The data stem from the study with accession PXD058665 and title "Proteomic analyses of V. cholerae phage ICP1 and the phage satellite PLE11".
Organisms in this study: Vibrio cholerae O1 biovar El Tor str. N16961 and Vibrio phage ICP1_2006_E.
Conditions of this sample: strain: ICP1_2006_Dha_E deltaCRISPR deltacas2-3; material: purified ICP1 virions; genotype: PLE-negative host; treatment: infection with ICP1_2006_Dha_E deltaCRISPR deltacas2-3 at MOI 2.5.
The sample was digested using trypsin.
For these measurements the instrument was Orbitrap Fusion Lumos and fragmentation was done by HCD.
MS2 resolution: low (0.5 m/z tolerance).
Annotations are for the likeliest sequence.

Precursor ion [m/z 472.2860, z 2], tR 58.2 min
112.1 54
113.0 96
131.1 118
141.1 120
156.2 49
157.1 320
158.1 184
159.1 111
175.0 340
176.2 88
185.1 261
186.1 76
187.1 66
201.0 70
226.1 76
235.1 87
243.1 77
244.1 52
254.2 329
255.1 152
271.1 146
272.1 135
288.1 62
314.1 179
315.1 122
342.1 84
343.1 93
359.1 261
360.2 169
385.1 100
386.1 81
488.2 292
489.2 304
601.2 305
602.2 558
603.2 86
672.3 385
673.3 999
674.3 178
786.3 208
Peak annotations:
y1	175.0
y2	288.1
y3	359.1
y4	488.2
y5	601.2
y6	672.3
b2	159.1
b3	272.1
b4	343.1
y1-H2O	157.1
y2-NH3	271.1
y3-NH3	342.1
b2-H2O	141.1
b3-H2O	254.2
a2	131.1
Best hit: GTIAIEAIR, 99%
Molecular formula: C41H74N12O13
Backbone bonds with an ion: 7 of 8
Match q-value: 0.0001
Source protein: Uncharacterized protein ORF127 (ORF127, F1D1F0)
Residues: 36-44
Neutral mass: 942.557 Da
Order not shown by the fragments: G1-T2